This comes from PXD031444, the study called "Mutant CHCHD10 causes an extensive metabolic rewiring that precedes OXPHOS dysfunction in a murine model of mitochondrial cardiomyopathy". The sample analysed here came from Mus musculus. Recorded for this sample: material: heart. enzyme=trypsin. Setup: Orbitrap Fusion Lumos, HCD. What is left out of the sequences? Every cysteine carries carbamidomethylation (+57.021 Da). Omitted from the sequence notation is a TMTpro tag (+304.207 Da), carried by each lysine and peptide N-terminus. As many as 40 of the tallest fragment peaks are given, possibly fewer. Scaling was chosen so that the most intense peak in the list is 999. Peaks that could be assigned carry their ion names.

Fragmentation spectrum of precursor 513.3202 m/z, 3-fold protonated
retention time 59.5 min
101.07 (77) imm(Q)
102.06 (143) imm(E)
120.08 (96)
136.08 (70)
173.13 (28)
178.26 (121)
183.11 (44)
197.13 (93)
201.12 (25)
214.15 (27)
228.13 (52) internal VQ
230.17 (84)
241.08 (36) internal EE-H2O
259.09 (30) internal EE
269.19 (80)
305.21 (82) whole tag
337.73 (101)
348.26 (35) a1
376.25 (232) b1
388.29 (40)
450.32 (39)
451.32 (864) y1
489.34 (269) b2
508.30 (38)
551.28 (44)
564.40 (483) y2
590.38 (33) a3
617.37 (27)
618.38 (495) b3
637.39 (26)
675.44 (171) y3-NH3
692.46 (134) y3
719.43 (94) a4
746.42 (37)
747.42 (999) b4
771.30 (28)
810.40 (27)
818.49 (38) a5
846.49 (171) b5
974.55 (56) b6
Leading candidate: ALEEVQLK [99%]
PTMs: only the fixed ones | Formula: C57[13C]14H122N12[15N]4O20 | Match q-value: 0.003 | Source protein: ATP-binding cassette sub-family C member 4 (Abcc4, E9Q236) | Location: 1149-1156 | Organism: Mus musculus | Stretches of unproven order: none